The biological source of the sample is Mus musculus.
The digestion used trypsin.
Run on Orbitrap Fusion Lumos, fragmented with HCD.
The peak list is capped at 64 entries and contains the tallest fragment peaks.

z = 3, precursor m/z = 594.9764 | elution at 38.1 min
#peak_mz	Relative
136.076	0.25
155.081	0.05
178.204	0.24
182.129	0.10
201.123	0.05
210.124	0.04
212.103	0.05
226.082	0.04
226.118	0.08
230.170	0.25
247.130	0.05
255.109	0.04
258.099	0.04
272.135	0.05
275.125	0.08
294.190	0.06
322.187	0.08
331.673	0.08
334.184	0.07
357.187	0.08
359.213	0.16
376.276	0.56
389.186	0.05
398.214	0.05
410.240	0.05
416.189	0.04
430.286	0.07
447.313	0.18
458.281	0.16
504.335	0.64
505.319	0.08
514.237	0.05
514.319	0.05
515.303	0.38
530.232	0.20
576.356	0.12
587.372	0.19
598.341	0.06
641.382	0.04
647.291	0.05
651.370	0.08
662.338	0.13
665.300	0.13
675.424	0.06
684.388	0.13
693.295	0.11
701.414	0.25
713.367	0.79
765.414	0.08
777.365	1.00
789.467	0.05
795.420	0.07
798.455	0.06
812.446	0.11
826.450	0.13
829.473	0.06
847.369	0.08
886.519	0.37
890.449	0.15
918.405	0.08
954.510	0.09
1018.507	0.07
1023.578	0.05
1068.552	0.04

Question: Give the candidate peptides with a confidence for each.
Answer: [+229.1629]-EVGM[+15.9949]DLQNM[+15.9949]GAK[+229.1629] (near certain, 99%)

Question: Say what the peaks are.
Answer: 376.276 -> y1, 447.313 -> y2, 504.335 -> y3, 651.370 -> y4, 765.414 -> y5, 359.213 -> b1, 458.281 -> b2, 515.303 -> b3, 662.338 -> b4, 777.365 -> b5, 890.449 -> b6, 1018.507 -> b7, 587.372 -> y4-CH4SO, 701.414 -> y5-CH4SO, 829.473 -> y6-CH4SO, 598.341 -> b4-CH4SO, 713.367 -> b5-CH4SO, 826.450 -> b6-CH4SO, 954.510 -> b7-CH4SO, 1068.552 -> b8-CH4SO, 430.286 -> a2, 230.170 -> tag ion

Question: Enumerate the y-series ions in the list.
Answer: y1, y2, y3, y4 and y5.

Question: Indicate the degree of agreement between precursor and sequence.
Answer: Against the calculated m/z of 594.9759, the error is +0.9 ppm.

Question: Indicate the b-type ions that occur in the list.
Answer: b1, b2, b3, b4, b5, b6 and b7.